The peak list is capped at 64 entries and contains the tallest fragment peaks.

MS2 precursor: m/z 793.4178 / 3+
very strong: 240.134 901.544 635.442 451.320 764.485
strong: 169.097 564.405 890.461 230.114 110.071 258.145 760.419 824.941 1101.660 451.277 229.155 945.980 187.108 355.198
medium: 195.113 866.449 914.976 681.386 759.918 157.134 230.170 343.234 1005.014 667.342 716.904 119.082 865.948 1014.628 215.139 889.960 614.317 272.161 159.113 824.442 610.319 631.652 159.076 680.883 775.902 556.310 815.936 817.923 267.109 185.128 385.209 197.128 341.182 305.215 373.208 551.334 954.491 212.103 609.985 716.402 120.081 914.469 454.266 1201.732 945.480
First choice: VSALTQMESAC[Carbamidomethyl]VSIHEALK[TMTpro]
Reliability: 0.99
Calculated mass: 2377.2306 Da; Mass error: +0.4 ppm; Backbone bonds with an ion: 14 of 18; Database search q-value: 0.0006; Order not fixed by the main ion series: V1-S2, L4-Q6, C11-V12
Fragment assignments: 240.134 is b3-H2O | 901.544 is y5 | 635.442 is y3 | 451.320 is y1 | 764.485 is y4 | 169.097 is b2-H2O | 564.405 is y2 | 230.114 is int(TQ) | 110.071 is Imm-H | 258.145 is b3 | 1101.660 is y7 | 451.277 is y5²⁺ | 187.108 is b2 | 681.386 is y9²⁺ isotope | 759.918 is y11²⁺ | 157.134 is int(AL-CO) | 1014.628 is y6 | 215.139 is int(LT) | 889.960 is y13²⁺ | 272.161 is int(SAL) | 159.113 is a2 | 824.442 is y12²⁺ | 159.076 is int(SA) | 680.883 is y9²⁺ | 267.109 is int(HE) | 185.128 is int(AL) | 197.128 is int(LT-H2O) | 305.215 is intact tag | 373.208 is int(SALT) | 551.334 is y7²⁺ | 212.103 is int(TQ-H2O) | 716.402 is y10²⁺ | 454.266 is b5-H2O | 945.480 is y14-NH3²⁺

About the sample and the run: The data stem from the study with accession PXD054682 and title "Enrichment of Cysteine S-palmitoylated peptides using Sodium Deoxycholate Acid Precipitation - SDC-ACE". The study's record names Acyrthosiphon pisum and Mus musculus. Conditions of this sample: material: tissue membrane protein fraction (pooled TMT mix of six tissues); tmt channels: kidney, heart, brain, liver, brown adipose tissue, white adipose tissue (2 replicates each), tissue mixture; extract: SDC-ACE enriched de-palmitoylated peptides; method: TMTpro labelling, high pH RP fractionation, Orbitrap Exploris 480, HCD; fraction: high pH fraction 04. Proteolysis: trypsin. MS2 fragmentation method: HCD.